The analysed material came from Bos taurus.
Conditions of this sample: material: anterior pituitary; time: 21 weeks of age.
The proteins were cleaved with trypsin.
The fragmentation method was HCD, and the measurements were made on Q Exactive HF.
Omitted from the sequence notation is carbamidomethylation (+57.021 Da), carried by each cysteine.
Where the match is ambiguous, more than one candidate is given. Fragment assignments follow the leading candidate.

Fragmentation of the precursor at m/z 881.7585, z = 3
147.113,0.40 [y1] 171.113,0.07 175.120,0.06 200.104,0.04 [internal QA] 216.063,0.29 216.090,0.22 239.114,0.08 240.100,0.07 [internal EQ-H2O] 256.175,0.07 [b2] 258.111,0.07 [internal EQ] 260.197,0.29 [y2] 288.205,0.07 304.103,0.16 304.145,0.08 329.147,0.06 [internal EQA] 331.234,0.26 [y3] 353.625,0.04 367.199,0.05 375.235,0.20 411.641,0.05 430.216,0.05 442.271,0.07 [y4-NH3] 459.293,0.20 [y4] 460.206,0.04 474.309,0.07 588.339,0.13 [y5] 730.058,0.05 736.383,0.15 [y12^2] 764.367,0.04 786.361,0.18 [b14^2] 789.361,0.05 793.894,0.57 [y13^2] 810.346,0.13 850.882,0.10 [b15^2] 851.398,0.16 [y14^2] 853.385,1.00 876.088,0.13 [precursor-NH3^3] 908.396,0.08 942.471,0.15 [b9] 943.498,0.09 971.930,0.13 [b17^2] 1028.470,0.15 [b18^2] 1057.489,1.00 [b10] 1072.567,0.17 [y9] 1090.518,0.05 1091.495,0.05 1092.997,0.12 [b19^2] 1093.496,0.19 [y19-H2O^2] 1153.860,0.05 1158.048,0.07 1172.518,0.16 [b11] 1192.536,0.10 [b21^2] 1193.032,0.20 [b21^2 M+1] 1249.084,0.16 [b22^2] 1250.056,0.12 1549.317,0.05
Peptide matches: {"RVPSQGSTEDDRQDENQIEQALK": "99%"}
Modified residues: none | Formula: C106H175N35O44 | Intensity explained: 62% | Bonds covered: 12 of 22 | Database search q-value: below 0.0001 | Organism: Bos taurus | Measured neutral mass: 2642.254 Da